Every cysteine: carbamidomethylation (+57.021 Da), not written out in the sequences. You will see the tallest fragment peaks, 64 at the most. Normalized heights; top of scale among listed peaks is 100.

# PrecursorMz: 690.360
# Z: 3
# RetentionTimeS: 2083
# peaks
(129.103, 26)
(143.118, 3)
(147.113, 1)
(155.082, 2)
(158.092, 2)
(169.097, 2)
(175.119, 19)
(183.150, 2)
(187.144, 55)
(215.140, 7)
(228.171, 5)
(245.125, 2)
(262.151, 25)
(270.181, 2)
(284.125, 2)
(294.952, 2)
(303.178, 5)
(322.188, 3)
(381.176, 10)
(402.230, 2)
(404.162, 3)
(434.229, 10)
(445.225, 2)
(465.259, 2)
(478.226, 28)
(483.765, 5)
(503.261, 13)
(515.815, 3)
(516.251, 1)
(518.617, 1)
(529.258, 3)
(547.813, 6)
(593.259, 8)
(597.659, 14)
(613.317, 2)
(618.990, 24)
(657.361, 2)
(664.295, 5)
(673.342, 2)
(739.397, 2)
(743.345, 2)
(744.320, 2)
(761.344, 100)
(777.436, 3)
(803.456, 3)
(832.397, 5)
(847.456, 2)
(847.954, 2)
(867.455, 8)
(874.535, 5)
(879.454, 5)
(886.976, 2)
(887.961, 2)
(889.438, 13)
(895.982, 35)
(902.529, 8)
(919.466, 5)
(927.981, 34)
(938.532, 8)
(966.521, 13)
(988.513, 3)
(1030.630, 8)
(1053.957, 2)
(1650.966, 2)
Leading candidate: TLPGM[Oxidation]ARPIQVKPADSESR
Probability correct: 90%
Calculated monoisotopic mass: 2068.0735 Da; Explained intensity: 69%; Cleavages seen: 11 of 18; Taxon: Homo sapiens; Measured neutral mass: 2068.058 Da; Order taken from the database: T1-L2, G4-M5, A6-Q10, S16-E17
Peak labels:
155.082 internal-PG
158.092 y1-NH3
169.097 internal-PA
175.119 y1
187.144 a2
215.140 b2
228.171 internal-VK
245.125 y2-NH3
262.151 y2
284.125 internal-PAD
381.176 y7^2
445.225 y8^2
478.226 y4
516.251 b5
529.258 internal-PGM[Oxidation]AR
593.259 y5
618.990 y17^3
664.295 y6
744.320 y7-NH3
761.344 y7
847.456 y16-CH4SO^2
847.954 y16-CH4SO^2 isotope
879.454 y16^2
889.438 y8
895.982 y17-CH4SO^2
919.466 y17-NH3^2
927.981 y17^2
988.513 y9

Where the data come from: The origin of the sample is Homo sapiens. Protease used: trypsin. How were the ions fragmented? By HCD.